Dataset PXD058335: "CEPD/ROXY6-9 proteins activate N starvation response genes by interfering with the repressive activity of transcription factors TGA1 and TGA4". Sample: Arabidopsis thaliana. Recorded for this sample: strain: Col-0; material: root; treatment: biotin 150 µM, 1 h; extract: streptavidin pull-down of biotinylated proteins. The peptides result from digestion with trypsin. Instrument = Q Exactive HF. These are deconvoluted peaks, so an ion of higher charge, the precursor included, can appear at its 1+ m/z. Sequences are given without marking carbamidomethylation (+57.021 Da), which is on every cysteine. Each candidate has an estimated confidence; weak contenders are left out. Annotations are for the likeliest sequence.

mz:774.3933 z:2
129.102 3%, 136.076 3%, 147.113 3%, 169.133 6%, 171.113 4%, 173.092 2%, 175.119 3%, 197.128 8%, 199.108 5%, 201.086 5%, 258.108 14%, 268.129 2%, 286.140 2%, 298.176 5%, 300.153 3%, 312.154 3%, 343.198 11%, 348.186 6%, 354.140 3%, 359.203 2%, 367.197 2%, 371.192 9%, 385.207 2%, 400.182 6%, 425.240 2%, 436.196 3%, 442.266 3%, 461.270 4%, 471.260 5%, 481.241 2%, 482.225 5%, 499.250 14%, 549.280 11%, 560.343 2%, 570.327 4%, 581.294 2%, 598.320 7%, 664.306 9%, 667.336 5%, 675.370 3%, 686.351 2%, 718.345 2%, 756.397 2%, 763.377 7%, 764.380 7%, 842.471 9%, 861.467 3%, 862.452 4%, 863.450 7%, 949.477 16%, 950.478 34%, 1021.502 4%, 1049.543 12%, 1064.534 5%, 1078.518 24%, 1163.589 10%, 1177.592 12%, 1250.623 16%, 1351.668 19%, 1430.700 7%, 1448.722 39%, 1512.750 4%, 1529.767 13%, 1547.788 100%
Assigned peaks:
ion	m/z
y1	147.113
y3	348.186
y4	461.270
y5	560.343
y6	675.370
y8	861.467
y9	1021.502
y10	1078.518
y11	1177.592
b2	201.086
b3	258.108
b4	371.192
y1-H2O	129.102
a2	173.092
a4	343.198
ID: AEGLVGCSVDVINSK
P(correct): 0.99
Could also be: none
Chemical formula: C64H110N18O24S; Mass error: +3.8 ppm; Cleavages seen: 11 of 14; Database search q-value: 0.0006